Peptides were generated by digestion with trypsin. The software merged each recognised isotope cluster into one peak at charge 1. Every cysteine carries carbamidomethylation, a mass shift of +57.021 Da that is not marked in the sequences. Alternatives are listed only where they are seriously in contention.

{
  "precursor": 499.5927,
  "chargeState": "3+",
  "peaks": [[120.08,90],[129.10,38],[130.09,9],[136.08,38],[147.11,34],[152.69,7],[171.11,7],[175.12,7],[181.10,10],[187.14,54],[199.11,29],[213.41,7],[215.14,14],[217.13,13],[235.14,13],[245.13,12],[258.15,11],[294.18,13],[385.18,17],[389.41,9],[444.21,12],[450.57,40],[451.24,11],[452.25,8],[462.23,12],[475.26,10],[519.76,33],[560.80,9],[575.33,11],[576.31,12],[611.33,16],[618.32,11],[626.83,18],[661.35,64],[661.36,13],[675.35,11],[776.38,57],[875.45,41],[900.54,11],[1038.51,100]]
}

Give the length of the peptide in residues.
Residue count: 13.

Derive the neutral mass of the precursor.
1495.756 Da = 3 × (m/z − 1.00728).

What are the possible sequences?
FPTIYVDAKEEGK - confident, 99%

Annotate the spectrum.
* 147.11 = y1
* 462.23 = y4
* 661.35 = y6
* 776.38 = y7
* 875.45 = y8
* 1038.51 = y9
* 519.76 = y9^2
* 576.31 = y10^2
* 626.83 = y11^2
* 675.35 = y12^2
* 450.57 = y12^3
* 245.13 = b2
* 129.10 = y1-H2O
* 130.09 = y1-NH3
* 444.21 = y4-H2O
* 618.32 = y11-NH3^2
* 217.13 = a2
* 171.11 = internal-PT-CO
* 181.10 = internal-PT-H2O
* 187.14 = internal-TI-CO
* 199.11 = internal-PT
* 215.14 = internal-TI
* 258.15 = internal-KE
* 120.08 = Imm-F
* 136.08 = Imm-Y